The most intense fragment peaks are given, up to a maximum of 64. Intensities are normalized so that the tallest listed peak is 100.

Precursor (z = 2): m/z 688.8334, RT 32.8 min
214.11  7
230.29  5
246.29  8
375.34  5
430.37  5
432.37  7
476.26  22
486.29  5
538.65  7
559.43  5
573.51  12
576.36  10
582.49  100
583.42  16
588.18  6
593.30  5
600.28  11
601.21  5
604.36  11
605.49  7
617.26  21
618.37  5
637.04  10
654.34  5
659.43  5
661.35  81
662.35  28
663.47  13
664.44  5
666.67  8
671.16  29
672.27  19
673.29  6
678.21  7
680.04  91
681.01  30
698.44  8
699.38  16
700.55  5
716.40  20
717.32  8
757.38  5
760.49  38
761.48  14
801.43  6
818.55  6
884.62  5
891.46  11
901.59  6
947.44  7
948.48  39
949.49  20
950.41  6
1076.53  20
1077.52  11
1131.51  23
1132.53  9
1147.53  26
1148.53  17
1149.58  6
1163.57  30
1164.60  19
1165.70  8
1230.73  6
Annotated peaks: b2 214.11, y2 246.29, y3 375.34, y4 476.26, b5 486.29, y11-H2O(2+) 573.51, y11(2+) 582.49, b6-NH3 600.28, b6-NH3 M+1 601.21, y5 604.36, b6 617.26, b6 M+1 618.37, y6 661.35, y6 M+1 662.35, parent-H2O(2+) 680.04, b7-H2O 698.44, b7-NH3 699.38, b7-NH3 M+1 700.55, b7 716.40, b7 M+1 717.32, y7 760.49, y7 M+1 761.48, y8 891.46, y9 948.48, y9 M+1 949.49, y10 1076.53, y10 M+1 1077.52, b11 1131.51, b11 M+1 1132.53, y11 1163.57, y11 M+1 1164.60
Interpretation: NVSQGMVGQTEAR
Estimated confidence: very strong, 99%
Modifications: none; Elemental formula: C54H93N19O21S; Precursor error: +0.6 ppm; Share of listed intensity explained: 69%; Bonds covered: 10 of 12; Precursor neutral mass: 1375.652 Da; Residues the ladder does not order: N1-V2, A12-R13

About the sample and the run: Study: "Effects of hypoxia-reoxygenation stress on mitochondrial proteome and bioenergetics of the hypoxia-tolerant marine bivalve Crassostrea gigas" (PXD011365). Source organism: Magallana gigas. Recorded for this sample: material: gill mitochondria; extract: phosphoprotein-enriched mitochondrial proteins. The protease used was trypsin. The spectra were recorded with CID fragmentation. Fragment masses are of low resolution, good to about 0.5 m/z.